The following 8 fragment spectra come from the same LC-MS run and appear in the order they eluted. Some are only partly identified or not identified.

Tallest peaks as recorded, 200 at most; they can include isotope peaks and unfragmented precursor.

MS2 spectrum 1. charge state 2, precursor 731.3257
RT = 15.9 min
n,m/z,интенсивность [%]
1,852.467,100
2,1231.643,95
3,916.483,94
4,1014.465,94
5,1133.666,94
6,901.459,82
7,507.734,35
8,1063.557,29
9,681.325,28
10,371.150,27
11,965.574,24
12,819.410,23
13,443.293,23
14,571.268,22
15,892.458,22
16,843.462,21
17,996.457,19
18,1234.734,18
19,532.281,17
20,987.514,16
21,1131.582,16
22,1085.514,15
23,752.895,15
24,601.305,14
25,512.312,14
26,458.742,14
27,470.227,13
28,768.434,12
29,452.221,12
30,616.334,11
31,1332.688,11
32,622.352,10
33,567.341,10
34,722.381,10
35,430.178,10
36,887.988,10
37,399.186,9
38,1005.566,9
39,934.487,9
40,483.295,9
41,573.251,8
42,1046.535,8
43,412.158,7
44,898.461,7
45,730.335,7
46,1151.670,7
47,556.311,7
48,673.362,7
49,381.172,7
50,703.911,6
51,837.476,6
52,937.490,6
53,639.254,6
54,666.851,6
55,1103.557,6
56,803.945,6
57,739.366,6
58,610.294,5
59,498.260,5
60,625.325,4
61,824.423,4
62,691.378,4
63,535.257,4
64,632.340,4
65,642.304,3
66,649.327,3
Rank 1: MTGSAPPPS[Phospho]PTPNK
Assignment confidence: fairly high, 85%
Labelled peaks:
430.178 → b5-H2O
458.742 → y9-H3PO4^2
507.734 → y9^2
556.311 → y5
625.325 → y6-H3PO4
642.304 → b7
722.381 → y7-H3PO4
916.483 → y9-H3PO4
987.514 → y10-H3PO4
996.457 → y9-H2O
1014.465 → y9
1085.514 → y10
1131.582 → y12-H3PO4

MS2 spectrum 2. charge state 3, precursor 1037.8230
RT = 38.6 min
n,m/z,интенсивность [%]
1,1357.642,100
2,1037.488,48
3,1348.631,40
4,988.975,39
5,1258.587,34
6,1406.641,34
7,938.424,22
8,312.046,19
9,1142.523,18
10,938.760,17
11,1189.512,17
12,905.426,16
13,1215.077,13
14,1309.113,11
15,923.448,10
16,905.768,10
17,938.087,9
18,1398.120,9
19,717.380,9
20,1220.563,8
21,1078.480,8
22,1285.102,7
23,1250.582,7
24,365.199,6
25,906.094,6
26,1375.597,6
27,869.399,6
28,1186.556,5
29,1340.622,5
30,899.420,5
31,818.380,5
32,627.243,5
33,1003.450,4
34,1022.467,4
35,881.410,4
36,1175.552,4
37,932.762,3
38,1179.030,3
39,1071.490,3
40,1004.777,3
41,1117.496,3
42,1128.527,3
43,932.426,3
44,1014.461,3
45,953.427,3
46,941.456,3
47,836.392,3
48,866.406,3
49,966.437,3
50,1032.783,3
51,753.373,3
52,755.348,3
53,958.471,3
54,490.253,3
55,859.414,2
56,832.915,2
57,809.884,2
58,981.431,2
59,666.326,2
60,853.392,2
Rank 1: VTVPTSGNTIES[Phospho]PLHENISNSTSFKDEK
Assignment confidence: medium, 80%
Other contenders: VTVPTSGNT[Phospho]IESPLHENISNSTSFKDEK (very low, 5%)
Labelled peaks (top candidate):
753.373 → y6
818.380 → y14^2
866.406 → y15-NH3^2
923.448 → y16^2
938.087 → y25^3
938.424 → y25^3 13C
938.760 → y25^3 13C2
941.456 → y8
1022.467 → y18-H3PO4^2
1142.523 → y10
1186.556 → y21-H3PO4^2
1215.077 → y22-H3PO4^2
1258.587 → y23-H3PO4^2
1309.113 → y24-H3PO4^2
1357.642 → y25-H3PO4^2
1398.120 → y25-NH3^2
1406.641 → y25^2

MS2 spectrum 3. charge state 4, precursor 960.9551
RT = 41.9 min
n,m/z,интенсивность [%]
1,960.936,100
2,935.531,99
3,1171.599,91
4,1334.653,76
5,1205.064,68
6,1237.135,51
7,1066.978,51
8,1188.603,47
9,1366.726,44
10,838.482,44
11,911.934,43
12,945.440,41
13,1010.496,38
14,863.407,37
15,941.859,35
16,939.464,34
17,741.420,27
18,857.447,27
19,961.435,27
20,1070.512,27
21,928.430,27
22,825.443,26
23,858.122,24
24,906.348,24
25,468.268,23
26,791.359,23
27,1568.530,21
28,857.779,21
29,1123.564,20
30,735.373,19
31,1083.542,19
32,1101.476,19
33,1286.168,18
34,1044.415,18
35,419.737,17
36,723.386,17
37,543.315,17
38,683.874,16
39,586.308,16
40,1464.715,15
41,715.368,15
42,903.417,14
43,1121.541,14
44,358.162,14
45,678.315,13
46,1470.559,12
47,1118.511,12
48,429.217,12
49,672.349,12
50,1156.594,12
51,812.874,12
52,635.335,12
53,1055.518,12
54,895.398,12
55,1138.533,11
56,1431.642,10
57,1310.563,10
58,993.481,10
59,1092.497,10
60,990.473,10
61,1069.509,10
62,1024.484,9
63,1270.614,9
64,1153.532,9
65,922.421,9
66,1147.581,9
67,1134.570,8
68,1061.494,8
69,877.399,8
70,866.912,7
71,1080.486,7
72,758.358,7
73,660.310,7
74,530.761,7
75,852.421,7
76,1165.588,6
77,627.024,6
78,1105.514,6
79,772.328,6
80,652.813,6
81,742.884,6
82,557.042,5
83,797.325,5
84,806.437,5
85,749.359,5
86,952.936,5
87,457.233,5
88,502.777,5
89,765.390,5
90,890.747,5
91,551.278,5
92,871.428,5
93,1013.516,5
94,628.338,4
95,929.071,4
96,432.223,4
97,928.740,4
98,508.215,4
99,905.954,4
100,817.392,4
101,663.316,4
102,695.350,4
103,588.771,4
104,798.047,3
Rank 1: LEDVSKPPAYAYPATPSSHPTS[Phospho]PPPAS[Phospho]PPPTPGITR
Assignment confidence: low, 55%
Other contenders: LEDVSKPPAYAYPATPS[Phospho]SHPTSPPPAS[Phospho]PPPTPGITR (very low, 15%); LEDVSKPPAYAYPATPSS[Phospho]HPTSPPPAS[Phospho]PPPTPGITR (very low, 10%)
Labelled peaks (top candidate):
358.162 → b3
419.737 → y8^2
457.233 → b4
468.268 → y9^2
502.777 → y10-H3PO4^2
543.315 → y5
586.308 → b11^2
663.316 → int(PPAYAY)
672.349 → b6
683.874 → y14-H3PO4^2
741.420 → y7
742.884 → b14-H2O^2
838.482 → y8
890.747 → y25^3
935.531 → y9
1070.512 → y21-H3PO4^2
1083.542 → b10-NH3
1171.599 → b11
1188.603 → b23-H3PO4^2
1205.064 → y24-H3PO4^2
1270.614 → y12
1334.653 → b12
1366.726 → y14-H3PO4
1464.715 → y14

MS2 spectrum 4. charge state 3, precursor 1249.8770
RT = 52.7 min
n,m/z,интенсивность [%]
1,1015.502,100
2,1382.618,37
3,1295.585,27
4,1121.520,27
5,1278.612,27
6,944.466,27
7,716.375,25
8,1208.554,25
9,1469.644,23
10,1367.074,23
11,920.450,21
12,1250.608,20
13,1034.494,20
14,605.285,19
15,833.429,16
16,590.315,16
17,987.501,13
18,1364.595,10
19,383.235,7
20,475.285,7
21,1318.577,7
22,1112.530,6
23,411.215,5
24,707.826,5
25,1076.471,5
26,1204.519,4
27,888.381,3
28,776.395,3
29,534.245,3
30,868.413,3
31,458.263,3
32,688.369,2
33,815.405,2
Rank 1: [Gln->pyro-Glu]-QSLVPAHPMAPPS[Phospho]PSTTSSNNNSSSSSNSGWDQLSK
Assignment confidence: low, 50%
Other contenders: [Gln->pyro-Glu]-QSLVPAHPMAPPSPSTTSS[Phospho]NNNSSSSSNSGWDQLSK (very low, 10%); [Gln->pyro-Glu]-QSLVPAHPMAPPSPSTTS[Phospho]SNNNSSSSSNSGWDQLSK (very low, 10%); [Gln->pyro-Glu]-QSLVPAHPMAPPSPS[Phospho]TTSSNNNSSSSSNSGWDQLSK (very low, 10%)
Labelled peaks (top candidate):
458.263 → y4-NH3
475.285 → y4
590.315 → y5
605.285 → int(PAHPMA)
716.375 → b7
776.395 → y6
815.405 → y7-H2O
833.429 → y7
920.450 → y8
944.466 → b9
1015.502 → b10
1034.494 → y9
1121.520 → y10
1208.554 → y11
1278.612 → b13-H3PO4
1295.585 → y12
1364.595 → y13-H2O
1367.074 → y26^2
1382.618 → y13
1469.644 → y14

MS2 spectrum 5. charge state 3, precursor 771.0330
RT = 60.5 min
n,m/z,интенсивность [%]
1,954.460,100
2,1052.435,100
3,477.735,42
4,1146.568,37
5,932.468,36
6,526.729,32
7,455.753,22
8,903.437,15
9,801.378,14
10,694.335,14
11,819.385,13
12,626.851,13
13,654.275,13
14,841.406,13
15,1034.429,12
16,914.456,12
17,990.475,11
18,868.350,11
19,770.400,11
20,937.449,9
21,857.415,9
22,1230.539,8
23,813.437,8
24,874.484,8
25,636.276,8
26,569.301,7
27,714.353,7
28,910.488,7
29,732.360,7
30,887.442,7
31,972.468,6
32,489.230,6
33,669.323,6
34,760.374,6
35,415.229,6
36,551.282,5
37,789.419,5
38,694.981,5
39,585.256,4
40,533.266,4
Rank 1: VGSPLDYSLVDLPSTNGQS[Phospho]PGK
Assignment confidence: fairly high, 85%
Labelled peaks:
477.735 → y10-H3PO4^2
489.230 → int(PLDY)
526.729 → y10^2
551.282 → b6-H2O
569.301 → b6
669.323 → y7-H3PO4
714.353 → b7-H2O
732.360 → b7
801.378 → b8-H2O
819.385 → b8
857.415 → y9-H3PO4
868.350 → y8
914.456 → b9-H2O
932.468 → b9
954.460 → y10-H3PO4
1034.429 → y10-H2O
1052.435 → y10
1146.568 → b11

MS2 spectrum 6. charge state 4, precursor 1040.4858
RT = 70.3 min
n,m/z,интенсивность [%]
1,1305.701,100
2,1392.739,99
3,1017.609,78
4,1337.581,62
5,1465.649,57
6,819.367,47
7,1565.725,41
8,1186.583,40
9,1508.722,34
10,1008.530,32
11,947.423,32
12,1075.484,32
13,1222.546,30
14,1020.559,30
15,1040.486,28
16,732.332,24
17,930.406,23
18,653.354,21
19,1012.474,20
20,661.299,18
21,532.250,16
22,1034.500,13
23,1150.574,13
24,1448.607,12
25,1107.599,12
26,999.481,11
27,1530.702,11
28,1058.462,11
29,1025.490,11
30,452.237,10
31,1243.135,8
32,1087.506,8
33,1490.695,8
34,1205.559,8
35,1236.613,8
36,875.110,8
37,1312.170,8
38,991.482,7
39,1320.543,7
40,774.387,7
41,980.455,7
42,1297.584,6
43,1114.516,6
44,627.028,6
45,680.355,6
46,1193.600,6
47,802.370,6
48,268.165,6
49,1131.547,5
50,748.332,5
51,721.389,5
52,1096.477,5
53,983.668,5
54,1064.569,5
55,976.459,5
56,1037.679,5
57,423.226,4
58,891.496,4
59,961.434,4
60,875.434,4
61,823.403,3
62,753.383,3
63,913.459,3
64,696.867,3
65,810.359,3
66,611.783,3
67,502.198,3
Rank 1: GPLPSPTAGLEESSGQGPSS[Phospho]PVALLGQVQDFQQSAEC[Carbamidomethyl]QPK
Assignment confidence: fairly high, 85%
Labelled peaks:
268.165 → b3
532.250 → y4
611.783 → y10^2
661.299 → y5
721.389 → b8
732.332 → y6
819.367 → y7
891.496 → b10
930.406 → y8-NH3
947.423 → y8
1040.486 → prec^4
1058.462 → y9-NH3
1075.484 → y9
1205.559 → y21^2
1222.546 → y10
1236.613 → b13
1297.584 → y23^2
1320.543 → y11-NH3
1337.581 → y11
1448.607 → y12-NH3
1465.649 → y12
1490.695 → b16-H2O
1508.722 → b16
1565.725 → b17

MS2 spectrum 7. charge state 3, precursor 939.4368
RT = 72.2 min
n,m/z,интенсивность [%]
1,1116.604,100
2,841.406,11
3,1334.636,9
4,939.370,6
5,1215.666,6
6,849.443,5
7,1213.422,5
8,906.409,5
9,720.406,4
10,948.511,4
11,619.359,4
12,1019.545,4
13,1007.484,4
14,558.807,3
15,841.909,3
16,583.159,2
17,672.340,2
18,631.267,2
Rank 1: ASS[Phospho]PC[Carbamidomethyl]PEFEQFQIVPAVETPYLAR
Assignment confidence: medium, 70%
Other contenders: AS[Phospho]SPC[Carbamidomethyl]PEFEQFQIVPAVETPYLAR (very low, 20%)
Labelled peaks (top candidate):
558.807 → y10^2
583.159 → b5
619.359 → y5
631.267 → int(PEFEQ)
720.406 → y6
849.443 → y7
948.511 → y8
1019.545 → y9
1116.604 → y10
1213.422 → b10
1215.666 → y11

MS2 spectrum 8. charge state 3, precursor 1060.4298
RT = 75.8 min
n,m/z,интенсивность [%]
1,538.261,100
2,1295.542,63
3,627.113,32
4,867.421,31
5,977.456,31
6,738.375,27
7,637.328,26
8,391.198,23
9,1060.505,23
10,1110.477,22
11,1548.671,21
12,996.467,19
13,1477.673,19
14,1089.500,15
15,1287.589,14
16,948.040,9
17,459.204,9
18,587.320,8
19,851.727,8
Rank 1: YGLLANTEDPT[Phospho]EMASLDS[Phospho]DEETVFESR
Assignment confidence: low, 45%
Other contenders: YGLLANTEDPTEMAS[Phospho]LDS[Phospho]DEETVFESR (low, 40%)
Labelled peaks (top candidate):
391.198 → y3
538.261 → y4
637.328 → y5
738.375 → y6
867.421 → y7
977.456 → b9
996.467 → y8
1295.542 → y11-H3PO4

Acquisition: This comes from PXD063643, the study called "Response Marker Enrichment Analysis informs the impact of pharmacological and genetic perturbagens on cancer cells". Origin (species): Homo sapiens. This study builds and validates an enrichment method, Response Marker Enrichment Analysis, for inferring the effects of drugs on cancer cells from proteomics data. In this phosphoproteomics set, three acute myeloid leukaemia cell lines (P31/FUJ, MV4-11, HL-60) were treated with cytarabine for 2, 6 or 24 hours or left as controls, in triplicate, to build compound activity marker signatures. Conditions of this sample: strain: P31/FUJ; material: acute myeloid leukaemia cell line cells; health: acute myeloid leukaemia; treatment: cytarabine; dose: 2 µM; time: 24 h; extract: phosphopeptide enrichment (TiO2). For digestion, trypsin was used. The peptides were measured on Q Exactive.